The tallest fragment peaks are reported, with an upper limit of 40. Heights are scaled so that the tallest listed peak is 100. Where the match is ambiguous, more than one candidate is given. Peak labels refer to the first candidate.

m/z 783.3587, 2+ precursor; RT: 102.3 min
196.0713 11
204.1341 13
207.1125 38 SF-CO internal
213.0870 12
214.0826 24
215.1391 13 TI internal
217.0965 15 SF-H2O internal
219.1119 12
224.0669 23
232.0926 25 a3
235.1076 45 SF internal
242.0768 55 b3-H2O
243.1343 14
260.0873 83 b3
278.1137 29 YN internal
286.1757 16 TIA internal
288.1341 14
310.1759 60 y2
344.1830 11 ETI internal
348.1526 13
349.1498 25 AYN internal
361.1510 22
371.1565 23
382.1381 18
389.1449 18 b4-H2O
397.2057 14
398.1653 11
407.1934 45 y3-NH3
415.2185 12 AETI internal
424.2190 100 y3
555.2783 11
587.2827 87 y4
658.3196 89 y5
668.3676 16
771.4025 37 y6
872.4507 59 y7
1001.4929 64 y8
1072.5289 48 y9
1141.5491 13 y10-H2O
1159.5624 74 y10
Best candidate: DGSFSAETIAYNYK [99%]
Chemical formula: C70H100N16O25
Monoisotopic mass: 1564.7046 Da
Mass error: -1.1 ppm
Explained intensity: 81%
Bonds covered: 10 of 13
From protein: LPS-assembly protein LptD central domain-containing protein (CT0523, Q8KF09)
Location: 161-174
Organism: Chlorobaculum tepidum
Observed mass: 1564.703 Da

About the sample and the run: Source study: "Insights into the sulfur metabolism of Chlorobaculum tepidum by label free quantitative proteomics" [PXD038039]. The sample was prepared from Chlorobaculum tepidum TLS. The digest was prepared with trypsin. Fragmentation | HCD.